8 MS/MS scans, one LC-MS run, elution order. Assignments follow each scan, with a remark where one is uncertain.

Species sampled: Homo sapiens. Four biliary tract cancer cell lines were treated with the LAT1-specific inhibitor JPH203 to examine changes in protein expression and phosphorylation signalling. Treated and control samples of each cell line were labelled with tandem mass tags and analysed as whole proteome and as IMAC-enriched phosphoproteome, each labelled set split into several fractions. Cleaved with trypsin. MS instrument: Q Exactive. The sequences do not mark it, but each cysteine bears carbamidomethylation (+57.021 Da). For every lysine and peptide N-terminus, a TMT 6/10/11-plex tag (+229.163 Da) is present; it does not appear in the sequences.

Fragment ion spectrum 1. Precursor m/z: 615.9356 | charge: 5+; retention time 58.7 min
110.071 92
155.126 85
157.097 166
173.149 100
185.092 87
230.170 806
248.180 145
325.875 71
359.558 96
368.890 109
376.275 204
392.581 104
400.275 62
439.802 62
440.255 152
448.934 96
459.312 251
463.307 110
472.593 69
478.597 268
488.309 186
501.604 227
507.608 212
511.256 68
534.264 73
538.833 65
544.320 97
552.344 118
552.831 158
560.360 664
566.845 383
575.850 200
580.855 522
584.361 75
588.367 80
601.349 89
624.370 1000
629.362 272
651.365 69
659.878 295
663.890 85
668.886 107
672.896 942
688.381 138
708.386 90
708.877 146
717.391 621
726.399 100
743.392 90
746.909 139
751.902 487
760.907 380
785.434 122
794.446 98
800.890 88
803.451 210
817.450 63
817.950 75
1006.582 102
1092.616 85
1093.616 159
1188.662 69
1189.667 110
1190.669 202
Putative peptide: RKYS[+79.9663]EVDDSLPSGGEKPSK
Confidence: high, 99%
Other possibilities: none found
Modifications: phosphorylation on S4 | Theoretical neutral mass: 3074.6461 Da | Error: -1.4 ppm
Peak identities:
110.071 92 "unknown"
155.126 85 "unknown"
157.097 166 "internal PS-28"
173.149 100 "unknown"
185.092 87 "internal PS"
230.170 806 "tag ion"
248.180 145 "unknown"
325.875 71 "unknown"
359.558 96 "unknown"
368.890 109 "unknown"
376.275 204 "y(1)"
392.581 104 "unknown"
400.275 62 "unknown"
439.802 62 "unknown"
440.255 152 "unknown"
448.934 96 "y(9)(3+)"
459.312 251 "y(4)(2+)"
463.307 110 "y(2)"
472.593 69 "unknown"
478.597 268 "unknown"
488.309 186 "b(4)-98(2+)"
501.604 227 "unknown"
507.608 212 "unknown"
511.256 68 "b(8)(3+)"
534.264 73 "unknown"
538.833 65 "unknown"
544.320 97 "unknown"
552.344 118 "y(6)(2+)"
552.831 158 "b(5)-98(2+)"
560.360 664 "y(3)"
566.845 383 "unknown"
575.850 200 "unknown"
580.855 522 "y(7)(2+)"
584.361 75 "internal EKP"
588.367 80 "unknown"
601.349 89 "internal GGEK"
624.370 1000 "y(8)(2+)"
629.362 272 "unknown"
651.365 69 "unknown"
659.878 295 "b(7)-98(2+)"
663.890 85 "y(9)-18(2+)"
668.886 107 "unknown"
672.896 942 "y(9)(2+)"
688.381 138 "unknown"
708.386 90 "unknown"
708.877 146 "unknown"
717.391 621 "b(8)-98(2+)"
726.399 100 "unknown"
743.392 90 "unknown"
746.909 139 "unknown"
751.902 487 "unknown"
760.907 380 "b(9)-98(2+)"
785.434 122 "internal PSGGEK"
794.446 98 "unknown"
800.890 88 "b(9)-18(2+)"
803.451 210 "unknown"
817.450 63 "b(10)-98(2+)"
817.950 75 "b(10)-98(2+) iso1"
1006.582 102 "unknown"
1092.616 85 "unknown"
1093.616 159 "unknown"
1188.662 69 "unknown"
1189.667 110 "unknown"
1190.669 202 "unknown"

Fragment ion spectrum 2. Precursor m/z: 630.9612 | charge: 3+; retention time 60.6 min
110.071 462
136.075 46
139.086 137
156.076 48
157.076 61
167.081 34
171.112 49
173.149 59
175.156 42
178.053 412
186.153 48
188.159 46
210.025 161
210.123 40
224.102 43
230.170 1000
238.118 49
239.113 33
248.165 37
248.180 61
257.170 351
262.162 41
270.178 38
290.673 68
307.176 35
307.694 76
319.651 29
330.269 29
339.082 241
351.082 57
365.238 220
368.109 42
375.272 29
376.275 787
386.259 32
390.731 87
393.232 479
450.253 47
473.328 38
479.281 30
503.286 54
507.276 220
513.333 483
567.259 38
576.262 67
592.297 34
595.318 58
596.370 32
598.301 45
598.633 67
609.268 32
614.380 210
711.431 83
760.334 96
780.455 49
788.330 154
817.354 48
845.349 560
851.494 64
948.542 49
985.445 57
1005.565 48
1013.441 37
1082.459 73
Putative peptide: S[+79.9663]QS[+79.9663]PM[+15.9949]FPPTHK
Confidence: fairly high, 90%
Other possibilities: none found
Modifications: phosphorylation on S1, phosphorylation on S3 and oxidation on M5 | Theoretical neutral mass: 1889.8554 Da | Error: +3.4 ppm
Peak identities:
110.071 462 "imm(H)"
136.075 46 "unknown"
139.086 137 "unknown"
156.076 48 "unknown"
157.076 61 "unknown"
167.081 34 "unknown"
171.112 49 "unknown"
173.149 59 "unknown"
175.156 42 "unknown"
178.053 412 "unknown"
186.153 48 "unknown"
188.159 46 "unknown"
210.025 161 "unknown"
210.123 40 "unknown"
224.102 43 "unknown"
230.170 1000 "tag ion"
238.118 49 "unknown"
239.113 33 "unknown"
248.165 37 "unknown"
248.180 61 "unknown"
257.170 351 "y(2)(2+)"
262.162 41 "unknown"
270.178 38 "unknown"
290.673 68 "unknown"
307.176 35 "unknown"
307.694 76 "y(3)(2+)"
319.651 29 "unknown"
330.269 29 "unknown"
339.082 241 "unknown"
351.082 57 "unknown"
365.238 220 "unknown"
368.109 42 "unknown"
375.272 29 "unknown"
376.275 787 "y(1)"
386.259 32 "unknown"
390.731 87 "unknown"
393.232 479 "unknown"
450.253 47 "unknown"
473.328 38 "unknown"
479.281 30 "unknown"
503.286 54 "unknown"
507.276 220 "unknown"
513.333 483 "y(2)"
567.259 38 "unknown"
576.262 67 "unknown"
592.297 34 "unknown"
595.318 58 "unknown"
596.370 32 "y(3)-18"
598.301 45 "prec-98(3+)"
598.633 67 "prec-98(3+) iso1"
609.268 32 "unknown"
614.380 210 "y(3)"
711.431 83 "y(4)"
760.334 96 "unknown"
780.455 49 "unknown"
788.330 154 "unknown"
817.354 48 "unknown"
845.349 560 "unknown"
851.494 64 "unknown"
948.542 49 "unknown"
985.445 57 "unknown"
1005.565 48 "unknown"
1013.441 37 "unknown"
1082.459 73 "b(7)-98"

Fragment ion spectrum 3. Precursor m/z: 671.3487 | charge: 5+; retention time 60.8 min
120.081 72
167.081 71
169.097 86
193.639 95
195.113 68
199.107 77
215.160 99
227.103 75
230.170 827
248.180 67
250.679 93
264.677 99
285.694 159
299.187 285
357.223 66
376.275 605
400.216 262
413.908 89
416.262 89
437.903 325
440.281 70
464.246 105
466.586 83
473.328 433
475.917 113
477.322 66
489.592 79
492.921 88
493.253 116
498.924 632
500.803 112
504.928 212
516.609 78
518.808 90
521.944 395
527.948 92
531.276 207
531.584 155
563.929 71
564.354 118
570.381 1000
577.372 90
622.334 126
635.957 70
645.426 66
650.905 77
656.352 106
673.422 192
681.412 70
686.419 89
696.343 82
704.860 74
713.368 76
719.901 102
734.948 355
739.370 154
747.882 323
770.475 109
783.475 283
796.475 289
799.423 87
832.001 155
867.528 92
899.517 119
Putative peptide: RAAS[+79.9663]SDQLRDNS[+79.9663]PPPAFKPEPPK
Confidence: fairly high, 85%
Other possibilities: RAASS[+79.9663]DQLRDNS[+79.9663]PPPAFKPEPPK (very low, 10%)
Modifications: phosphorylation on S4 and phosphorylation on S12 | Theoretical neutral mass: 3351.6986 Da | Error: +2.5 ppm
Peak identities (top candidate):
120.081 72 "imm(F)"
167.081 71 "unknown"
169.097 86 "internal PA"
193.639 95 "b(1)(2+)"
195.113 68 "internal PP"
199.107 77 "internal PE-28"
215.160 99 "unknown"
227.103 75 "internal PE"
230.170 827 "tag ion"
248.180 67 "unknown"
250.679 93 "unknown"
264.677 99 "b(3)(2+)"
285.694 159 "y(3)(2+)"
299.187 285 "b(4)-98(2+)"
357.223 66 "unknown"
376.275 605 "y(1)"
400.216 262 "b(6)-98(2+)"
413.908 89 "unknown"
416.262 89 "unknown"
437.903 325 "unknown"
440.281 70 "b(2)-17"
464.246 105 "b(7)-98(2+)"
466.586 83 "unknown"
473.328 433 "y(2)"
475.917 113 "unknown"
477.322 66 "unknown"
489.592 79 "unknown"
492.921 88 "unknown"
493.253 116 "unknown"
498.924 632 "unknown"
500.803 112 "unknown"
504.928 212 "unknown"
516.609 78 "unknown"
518.808 90 "unknown"
521.944 395 "unknown"
527.948 92 "unknown"
531.276 207 "unknown"
531.584 155 "unknown"
563.929 71 "unknown"
564.354 118 "unknown"
570.381 1000 "y(3)"
577.372 90 "y(6)(2+)"
622.334 126 "unknown"
635.957 70 "unknown"
645.426 66 "unknown"
650.905 77 "y(7)(2+)"
656.352 106 "b(10)-98(2+)"
673.422 192 "internal PAFK"
681.412 70 "y(4)-18"
686.419 89 "y(8)(2+)"
696.343 82 "unknown"
704.860 74 "unknown"
713.368 76 "b(11)-98(2+)"
719.901 102 "unknown"
734.948 355 "y(9)(2+)"
739.370 154 "unknown"
747.882 323 "unknown"
770.475 109 "internal PPAFK"
783.475 283 "y(10)(2+)"
796.475 289 "y(5)"
799.423 87 "b(6)-98"
832.001 155 "y(11)(2+)"
867.528 92 "internal PPPAFK"
899.517 119 "internal PAFKPE"

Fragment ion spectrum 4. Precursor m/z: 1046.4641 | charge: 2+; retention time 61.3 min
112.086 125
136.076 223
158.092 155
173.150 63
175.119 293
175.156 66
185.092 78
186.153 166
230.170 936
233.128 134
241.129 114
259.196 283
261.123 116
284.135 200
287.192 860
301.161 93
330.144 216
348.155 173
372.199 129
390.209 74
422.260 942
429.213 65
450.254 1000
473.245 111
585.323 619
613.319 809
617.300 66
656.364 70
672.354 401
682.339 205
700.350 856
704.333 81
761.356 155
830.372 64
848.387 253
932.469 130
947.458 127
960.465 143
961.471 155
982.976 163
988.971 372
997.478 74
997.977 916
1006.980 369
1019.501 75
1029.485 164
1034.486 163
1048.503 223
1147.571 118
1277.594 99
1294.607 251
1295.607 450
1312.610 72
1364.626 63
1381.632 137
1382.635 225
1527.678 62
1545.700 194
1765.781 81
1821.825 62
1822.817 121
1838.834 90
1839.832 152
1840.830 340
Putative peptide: GYYSPYSVSGSGSTAGS[+79.9663]R
Confidence: low, 60%
Other possibilities: GYYSPYSVSGSGS[+79.9663]TAGSR (very low, 15%); GYYSPYSVSGSGST[+79.9663]AGSR (very low, 10%); GYYSPYSVSGS[+79.9663]GSTAGSR (very low, 10%)
Peak identities (top candidate):
112.086 125 "imm(R-17)"
136.076 223 "imm(Y)"
158.092 155 "y(1)-17"
173.150 63 "unknown"
175.119 293 "y(1)"
175.156 66 "unknown"
185.092 78 "internal SP"
186.153 166 "unknown"
230.170 936 "tag ion"
233.128 134 "internal PY-28"
241.129 114 "unknown"
259.196 283 "a(1)"
261.123 116 "internal PY"
284.135 200 "unknown"
287.192 860 "b(1)"
301.161 93 "y(3)-98"
330.144 216 "internal YSP-18"
348.155 173 "internal YSP"
372.199 129 "y(4)-98"
390.209 74 "unknown"
422.260 942 "a(2)"
429.213 65 "unknown"
450.254 1000 "b(2)"
473.245 111 "y(5)-98"
585.323 619 "a(3)"
613.319 809 "b(3)"
617.300 66 "y(7)-98"
656.364 70 "unknown"
672.354 401 "a(4)"
682.339 205 "b(4)-18"
700.350 856 "b(4)"
704.333 81 "y(8)-98"
761.356 155 "y(9)-98"
830.372 64 "unknown"
848.387 253 "y(10)-98"
932.469 130 "a(6)"
947.458 127 "y(11)-98"
960.465 143 "b(6)"
961.471 155 "b(6) iso1"
982.976 163 "unknown"
988.971 372 "unknown"
997.478 74 "prec-98(2+)"
997.977 916 "unknown"
1006.980 369 "unknown"
1019.501 75 "unknown"
1029.485 164 "b(7)-18"
1034.486 163 "y(12)-98"
1048.503 223 "unknown"
1147.571 118 "unknown"
1277.594 99 "unknown"
1294.607 251 "y(14)-98"
1295.607 450 "unknown"
1312.610 72 "unknown"
1364.626 63 "unknown"
1381.632 137 "y(15)-98"
1382.635 225 "y(15)-98 iso1"
1527.678 62 "unknown"
1545.700 194 "unknown"
1765.781 81 "unknown"
1821.825 62 "unknown"
1822.817 121 "unknown"
1838.834 90 "unknown"
1839.832 152 "unknown"
1840.830 340 "unknown"

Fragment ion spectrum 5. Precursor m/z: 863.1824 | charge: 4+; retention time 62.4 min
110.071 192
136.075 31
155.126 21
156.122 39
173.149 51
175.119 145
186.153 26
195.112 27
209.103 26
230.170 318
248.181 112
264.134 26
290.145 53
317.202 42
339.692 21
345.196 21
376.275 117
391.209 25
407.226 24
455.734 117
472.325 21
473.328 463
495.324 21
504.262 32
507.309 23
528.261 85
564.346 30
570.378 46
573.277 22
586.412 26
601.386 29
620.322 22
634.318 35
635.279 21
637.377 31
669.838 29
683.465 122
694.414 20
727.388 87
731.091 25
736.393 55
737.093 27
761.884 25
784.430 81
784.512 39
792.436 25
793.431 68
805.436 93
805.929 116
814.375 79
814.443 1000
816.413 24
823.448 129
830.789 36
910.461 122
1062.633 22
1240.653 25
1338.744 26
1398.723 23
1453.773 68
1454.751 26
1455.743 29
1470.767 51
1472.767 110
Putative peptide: YREYS[+79.9663]PPYAPSHQQYPPSHATPLPK
Confidence: high, 99%
Other possibilities: none found
Modifications: phosphorylation on S5 | Theoretical neutral mass: 3448.7011 Da | Error: -0.2 ppm
Peak identities:
110.071 192 "imm(H)"
136.075 31 "imm(Y)"
155.126 21 "unknown"
156.122 39 "unknown"
173.149 51 "unknown"
175.119 145 "unknown"
186.153 26 "unknown"
195.112 27 "unknown"
209.103 26 "unknown"
230.170 318 "tag ion"
248.181 112 "unknown"
264.134 26 "unknown"
290.145 53 "unknown"
317.202 42 "unknown"
339.692 21 "b(3)(2+)"
345.196 21 "unknown"
376.275 117 "y(1)"
391.209 25 "unknown"
407.226 24 "unknown"
455.734 117 "b(5)-98(2+)"
472.325 21 "unknown"
473.328 463 "y(2)"
495.324 21 "unknown"
504.262 32 "b(6)-98(2+)"
507.309 23 "unknown"
528.261 85 "unknown"
564.346 30 "unknown"
570.378 46 "unknown"
573.277 22 "unknown"
586.412 26 "y(3)"
601.386 29 "unknown"
620.322 22 "unknown"
634.318 35 "b(8)-98(2+)"
635.279 21 "unknown"
637.377 31 "y(10)(2+)"
669.838 29 "b(9)-98(2+)"
683.465 122 "y(4)"
694.414 20 "unknown"
727.388 87 "unknown"
731.091 25 "unknown"
736.393 55 "unknown"
737.093 27 "unknown"
761.884 25 "b(11)-98(2+)"
784.430 81 "unknown"
784.512 39 "y(5)"
792.436 25 "unknown"
793.431 68 "unknown"
805.436 93 "unknown"
805.929 116 "unknown"
814.375 79 "unknown"
814.443 1000 "unknown"
816.413 24 "unknown"
823.448 129 "unknown"
830.789 36 "unknown"
910.461 122 "b(5)-98"
1062.633 22 "unknown"
1240.653 25 "unknown"
1338.744 26 "unknown"
1398.723 23 "unknown"
1453.773 68 "unknown"
1454.751 26 "unknown"
1455.743 29 "unknown"
1470.767 51 "unknown"
1472.767 110 "unknown"

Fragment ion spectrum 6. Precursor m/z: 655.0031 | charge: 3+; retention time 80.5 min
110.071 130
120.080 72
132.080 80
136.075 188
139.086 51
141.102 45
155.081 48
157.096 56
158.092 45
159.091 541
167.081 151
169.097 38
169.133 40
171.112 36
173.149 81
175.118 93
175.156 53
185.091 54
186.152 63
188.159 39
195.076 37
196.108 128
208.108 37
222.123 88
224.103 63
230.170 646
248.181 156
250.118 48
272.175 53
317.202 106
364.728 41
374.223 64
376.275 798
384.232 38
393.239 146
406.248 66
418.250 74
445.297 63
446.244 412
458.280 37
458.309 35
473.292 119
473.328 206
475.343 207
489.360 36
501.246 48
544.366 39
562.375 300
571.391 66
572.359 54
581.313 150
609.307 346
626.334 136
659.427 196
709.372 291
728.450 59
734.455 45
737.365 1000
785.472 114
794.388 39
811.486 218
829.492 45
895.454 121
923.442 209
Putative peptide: SEYQWITS[+79.9663]PSVK
Confidence: high, 98%
Other possibilities: none found
Modifications: phosphorylation on S8 | Theoretical neutral mass: 1961.9905 Da | Error: -1.6 ppm
Peak identities:
110.071 130 "unknown"
120.080 72 "unknown"
132.080 80 "unknown"
136.075 188 "imm(Y)"
139.086 51 "unknown"
141.102 45 "unknown"
155.081 48 "unknown"
157.096 56 "internal PS-28"
158.092 45 "unknown"
159.091 541 "imm(W)"
167.081 151 "internal PS-18"
169.097 38 "unknown"
169.133 40 "unknown"
171.112 36 "unknown"
173.149 81 "unknown"
175.118 93 "unknown"
175.156 53 "unknown"
185.091 54 "internal PS"
186.152 63 "unknown"
188.159 39 "unknown"
195.076 37 "unknown"
196.108 128 "unknown"
208.108 37 "unknown"
222.123 88 "unknown"
224.103 63 "unknown"
230.170 646 "tag ion"
248.181 156 "unknown"
250.118 48 "unknown"
272.175 53 "unknown"
317.202 106 "b(1)"
364.728 41 "y(5)-98(2+)"
374.223 64 "unknown"
376.275 798 "y(1)"
384.232 38 "unknown"
393.239 146 "unknown"
406.248 66 "unknown"
418.250 74 "a(2)"
445.297 63 "unknown"
446.244 412 "b(2)"
458.280 37 "unknown"
458.309 35 "unknown"
473.292 119 "unknown"
473.328 206 "unknown"
475.343 207 "y(2)"
489.360 36 "unknown"
501.246 48 "unknown"
544.366 39 "y(3)-18"
562.375 300 "y(3)"
571.391 66 "unknown"
572.359 54 "unknown"
581.313 150 "a(3)"
609.307 346 "b(3)"
626.334 136 "unknown"
659.427 196 "y(4)"
709.372 291 "a(4)"
728.450 59 "y(5)-98"
734.455 45 "unknown"
737.365 1000 "b(4)"
785.472 114 "unknown"
794.388 39 "unknown"
811.486 218 "unknown"
829.492 45 "y(6)-98"
895.454 121 "a(5)"
923.442 209 "b(5)"

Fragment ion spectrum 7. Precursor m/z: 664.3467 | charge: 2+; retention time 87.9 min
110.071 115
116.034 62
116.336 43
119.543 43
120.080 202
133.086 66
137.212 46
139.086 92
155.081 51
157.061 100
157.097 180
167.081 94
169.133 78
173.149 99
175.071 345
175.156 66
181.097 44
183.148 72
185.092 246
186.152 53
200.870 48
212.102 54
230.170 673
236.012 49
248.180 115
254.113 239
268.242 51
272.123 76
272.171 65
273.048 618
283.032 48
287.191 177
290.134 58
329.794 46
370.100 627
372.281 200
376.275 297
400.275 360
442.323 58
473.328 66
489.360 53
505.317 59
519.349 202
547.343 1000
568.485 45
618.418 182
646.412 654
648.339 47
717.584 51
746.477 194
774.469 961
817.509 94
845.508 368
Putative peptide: GLFVQALPS[+79.9663]S
Confidence: low, 60%
Other possibilities: GLFVQALPSS[+79.9663] (low, 40%)
Peak identities (top candidate):
110.071 115 "unknown"
116.034 62 "unknown"
116.336 43 "unknown"
119.543 43 "unknown"
120.080 202 "imm(F)"
133.086 66 "unknown"
137.212 46 "unknown"
139.086 92 "unknown"
155.081 51 "unknown"
157.061 100 "unknown"
157.097 180 "unknown"
167.081 94 "unknown"
169.133 78 "unknown"
173.149 99 "unknown"
175.071 345 "y(2)-98"
175.156 66 "unknown"
181.097 44 "unknown"
183.148 72 "unknown"
185.092 246 "unknown"
186.152 53 "unknown"
200.870 48 "unknown"
212.102 54 "unknown"
230.170 673 "tag ion"
236.012 49 "unknown"
248.180 115 "unknown"
254.113 239 "unknown"
268.242 51 "unknown"
272.123 76 "y(3)-98"
272.171 65 "unknown"
273.048 618 "y(2)"
283.032 48 "unknown"
287.191 177 "b(1)"
290.134 58 "unknown"
329.794 46 "unknown"
370.100 627 "y(3)"
372.281 200 "a(2)"
376.275 297 "unknown"
400.275 360 "b(2)"
442.323 58 "unknown"
473.328 66 "unknown"
489.360 53 "unknown"
505.317 59 "unknown"
519.349 202 "a(3)"
547.343 1000 "b(3)"
568.485 45 "unknown"
618.418 182 "a(4)"
646.412 654 "b(4)"
648.339 47 "unknown"
717.584 51 "unknown"
746.477 194 "a(5)"
774.469 961 "b(5)"
817.509 94 "a(6)"
845.508 368 "b(6)"

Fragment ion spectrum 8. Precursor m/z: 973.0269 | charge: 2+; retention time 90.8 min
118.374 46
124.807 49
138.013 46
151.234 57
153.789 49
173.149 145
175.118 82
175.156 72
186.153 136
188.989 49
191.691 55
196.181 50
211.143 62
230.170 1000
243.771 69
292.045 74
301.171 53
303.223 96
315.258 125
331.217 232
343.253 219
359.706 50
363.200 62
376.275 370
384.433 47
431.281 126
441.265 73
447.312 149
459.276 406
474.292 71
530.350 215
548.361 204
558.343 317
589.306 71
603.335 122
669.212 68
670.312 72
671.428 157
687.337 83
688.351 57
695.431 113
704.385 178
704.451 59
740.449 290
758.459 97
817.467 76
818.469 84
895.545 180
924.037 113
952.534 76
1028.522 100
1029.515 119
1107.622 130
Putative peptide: TQVLS[+79.9663]PDSLFTAK
Confidence: high, 99%
Other possibilities: none found
Modifications: phosphorylation on S5 | Theoretical neutral mass: 1944.0375 Da | Error: +0.9 ppm
Peak identities:
118.374 46 "unknown"
124.807 49 "unknown"
138.013 46 "unknown"
151.234 57 "unknown"
153.789 49 "unknown"
173.149 145 "unknown"
175.118 82 "unknown"
175.156 72 "unknown"
186.153 136 "unknown"
188.989 49 "unknown"
191.691 55 "unknown"
196.181 50 "unknown"
211.143 62 "unknown"
230.170 1000 "tag ion"
243.771 69 "unknown"
292.045 74 "unknown"
301.171 53 "unknown"
303.223 96 "a(1)"
315.258 125 "unknown"
331.217 232 "b(1)"
343.253 219 "unknown"
359.706 50 "unknown"
363.200 62 "unknown"
376.275 370 "y(1)"
384.433 47 "unknown"
431.281 126 "a(2)"
441.265 73 "b(2)-18"
447.312 149 "y(2)"
459.276 406 "b(2)"
474.292 71 "unknown"
530.350 215 "a(3)"
548.361 204 "y(3)"
558.343 317 "b(3)"
589.306 71 "unknown"
603.335 122 "unknown"
669.212 68 "unknown"
670.312 72 "unknown"
671.428 157 "b(4)"
687.337 83 "unknown"
688.351 57 "unknown"
695.431 113 "y(4)"
704.385 178 "unknown"
704.451 59 "unknown"
740.449 290 "b(5)-98"
758.459 97 "unknown"
817.467 76 "unknown"
818.469 84 "unknown"
895.545 180 "y(6)"
924.037 113 "prec-98(2+)"
952.534 76 "b(7)-98"
1028.522 100 "unknown"
1029.515 119 "unknown"
1107.622 130 "y(8)"